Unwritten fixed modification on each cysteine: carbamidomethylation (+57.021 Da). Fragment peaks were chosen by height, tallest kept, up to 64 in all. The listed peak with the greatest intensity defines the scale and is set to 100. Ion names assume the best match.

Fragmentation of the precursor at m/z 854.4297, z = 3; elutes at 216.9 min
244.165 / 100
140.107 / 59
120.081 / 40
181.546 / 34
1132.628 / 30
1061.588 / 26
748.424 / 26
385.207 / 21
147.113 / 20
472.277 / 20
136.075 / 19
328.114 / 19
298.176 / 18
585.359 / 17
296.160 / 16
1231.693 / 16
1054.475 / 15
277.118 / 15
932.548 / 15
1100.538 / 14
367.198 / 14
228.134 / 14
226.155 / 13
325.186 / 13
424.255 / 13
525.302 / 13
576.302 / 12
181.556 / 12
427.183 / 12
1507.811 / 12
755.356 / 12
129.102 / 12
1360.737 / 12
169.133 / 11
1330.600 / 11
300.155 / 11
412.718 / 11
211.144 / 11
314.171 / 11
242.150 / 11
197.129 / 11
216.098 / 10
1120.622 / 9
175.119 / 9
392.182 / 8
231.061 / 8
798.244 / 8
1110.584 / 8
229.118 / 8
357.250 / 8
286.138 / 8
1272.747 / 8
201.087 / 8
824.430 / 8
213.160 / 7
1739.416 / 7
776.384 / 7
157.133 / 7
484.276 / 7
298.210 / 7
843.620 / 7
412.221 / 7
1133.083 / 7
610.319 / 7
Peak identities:
| m/z | ion |
|---|---|
| 244.165 | y(2) |
| 120.081 | imm. F |
| 1132.628 | y(9) |
| 1061.588 | y(8) |
| 748.424 | y(6) |
| 385.207 | internal-AEK(+56.03) |
| 147.113 | y(1) |
| 472.277 | y(4) |
| 136.075 | imm. Y |
| 328.114 | b(3) |
| 298.176 | internal-PVT |
| 585.359 | y(5) |
| 296.160 | internal-EK(+56.03)-H2O |
| 1231.693 | y(10) |
| 1054.475 | b(10) |
| 277.118 | internal-FE |
| 932.548 | y(7) |
| 367.198 | internal-AEK(+56.03)-H2O |
| 228.134 | internal-NL |
| 226.155 | y(2)-H2O |
| 525.302 | internal-PVTNL |
| 576.302 | internal-K(+56.03)YLD |
| 427.183 | b(4) |
| 1507.811 | y(12) |
| 755.356 | b(7) |
| 129.102 | y(1)-H2O |
| 1360.737 | y(11) |
| 169.133 | internal-PV-CO |
| 1330.600 | b(12) |
| 300.155 | internal-EVA |
| 211.144 | internal-IP |
| 314.171 | internal-EK(+56.03) |
| 197.129 | internal-PV |
| 216.098 | internal-TN |
| 392.182 | internal-YLD |
| 231.061 | b(2) |
| 229.118 | internal-EV |
| 357.250 | y(3) |
| 201.087 | internal-AE |
| 484.276 | internal-VAEK(+56.03) |
| 412.221 | internal-PVTN |
Leading candidate: DDPVTNLNNAFEVAEK(+56.03)YLDIPK (90%)
Modifications: propionylation on K16
Molecular formula: C115H177N27O39
Calculated mass: 2560.2697 Da
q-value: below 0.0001
From protein: Alpha-actinin-4 (ACTN4, O43707)
Residues: 218-239
Taxon: Homo sapiens
Precursor neutral mass: 2560.267 Da

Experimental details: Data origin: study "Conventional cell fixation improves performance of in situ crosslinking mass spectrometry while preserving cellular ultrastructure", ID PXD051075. Species listed for the study: Escherichia coli and Homo sapiens. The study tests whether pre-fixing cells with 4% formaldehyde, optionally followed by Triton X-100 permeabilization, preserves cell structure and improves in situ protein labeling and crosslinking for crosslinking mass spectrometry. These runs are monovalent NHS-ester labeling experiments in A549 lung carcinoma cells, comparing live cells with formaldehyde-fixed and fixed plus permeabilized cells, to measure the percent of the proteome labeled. Sample details: strain: A549; material: cells; treatment: 4% formaldehyde fixation; dose: 1 mM labeling reagent; time: 30 min labeling; medium: Ham's F-12K with 10% FBS. Proteins were digested with trypsin. The instrument in this experiment was Orbitrap Eclipse; ions were fragmented by HCD.